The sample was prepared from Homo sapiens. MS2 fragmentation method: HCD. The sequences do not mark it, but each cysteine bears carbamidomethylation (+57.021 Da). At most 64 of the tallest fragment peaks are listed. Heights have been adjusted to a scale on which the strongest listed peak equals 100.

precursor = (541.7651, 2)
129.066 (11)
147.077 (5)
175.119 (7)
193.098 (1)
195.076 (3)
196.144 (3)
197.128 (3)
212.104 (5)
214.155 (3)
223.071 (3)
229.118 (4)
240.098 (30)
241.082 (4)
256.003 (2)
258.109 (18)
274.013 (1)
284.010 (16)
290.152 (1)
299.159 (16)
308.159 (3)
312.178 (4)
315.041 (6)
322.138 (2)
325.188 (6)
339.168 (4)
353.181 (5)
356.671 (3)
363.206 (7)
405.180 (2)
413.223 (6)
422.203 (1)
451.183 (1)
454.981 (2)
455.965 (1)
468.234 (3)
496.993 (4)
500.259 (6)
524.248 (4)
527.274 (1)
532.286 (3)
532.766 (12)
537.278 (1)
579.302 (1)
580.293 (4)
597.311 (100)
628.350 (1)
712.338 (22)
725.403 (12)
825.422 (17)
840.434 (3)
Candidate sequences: {"EQIDPSTHR": "99%"}
Modified residues: none | Elemental formula: C44H71N15O17 | Backbone bonds with an ion: 7 of 8 | Protein match: Protein canopy homolog 2 (CNPY2, Q9Y2B0) | Protein's organism: Homo sapiens | Measured neutral mass: 1081.516 Da | Order taken from the database: E1-Q2
Peak assignments: 175.119 is y1 +R | 312.178 is y2 +H | 413.223 is y3 +T | 500.259 is y4 +S | 597.311 is y5 +P | 299.159 is y5^2 | 712.338 is y6 +D | 356.671 is y6^2 | 825.422 is y7 +I | 258.109 is b2 +EQ | 579.302 is y5-18 | 290.152 is y5-18^2 | 468.234 is y8-18^2 | 240.098 is b2-18 | 241.082 is b2-17 | 353.181 is b3-18 | 229.118 is int ID